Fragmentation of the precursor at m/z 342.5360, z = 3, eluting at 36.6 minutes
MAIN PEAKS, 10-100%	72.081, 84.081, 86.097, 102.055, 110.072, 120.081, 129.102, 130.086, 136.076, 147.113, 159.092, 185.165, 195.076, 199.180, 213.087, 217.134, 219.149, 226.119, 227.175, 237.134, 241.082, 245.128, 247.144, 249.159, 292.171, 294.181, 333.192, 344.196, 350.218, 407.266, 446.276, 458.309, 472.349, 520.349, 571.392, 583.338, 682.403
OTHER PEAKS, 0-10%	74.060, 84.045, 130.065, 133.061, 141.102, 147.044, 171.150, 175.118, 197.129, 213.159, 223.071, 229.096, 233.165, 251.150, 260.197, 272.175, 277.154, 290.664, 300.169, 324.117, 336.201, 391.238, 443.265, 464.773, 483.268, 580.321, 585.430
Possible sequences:
- PFVVHIWK (0.99)
PTMs: none; Precursor mass error: +0.3 ppm; Explained intensity: 56%; From protein: Myosin heavy chain, non-muscle (PSYICH_LOCUS2261, A0A9P0CKH4); Organism: Psylliodes chrysocephalus; Termini: one end was not made by the enzyme; Order not shown by the fragments: none
What each peak is:
- 147.113: y1
- 74.060: y1(2+)
- 333.192: y2
- 446.276: y3
- 583.338: y4
- 292.171: y4(2+)
- 682.403: y5
- 391.238: y6(2+)
- 464.773: y7(2+)
- 245.128: b2
- 344.196: b3
- 443.265: b4
- 580.321: b5
- 290.664: b5(2+)
- 129.102: y1-H2O
- 130.086: y1-NH3
- 217.134: a2
- 219.149: internal FV-CO
- 237.134: internal VH
- 247.144: internal FV
- 251.150: internal HI
- 272.175: internal IW-CO
- 300.169: internal IW
- 336.201: internal VVH
- 350.218: internal VHI
- 483.268: internal FVVH
- 72.081: V immonium
- 84.081: K-NH3 immonium
- 86.097: L/I immonium
- 110.072: H immonium
- 120.081: F immonium
- 159.092: W immonium

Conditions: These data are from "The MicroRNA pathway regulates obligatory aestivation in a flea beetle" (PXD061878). The analysed material came from Psylliodes chrysocephalus. The digesting enzyme was trypsin. The instrument in this experiment was Q Exactive; ions were fragmented by HCD.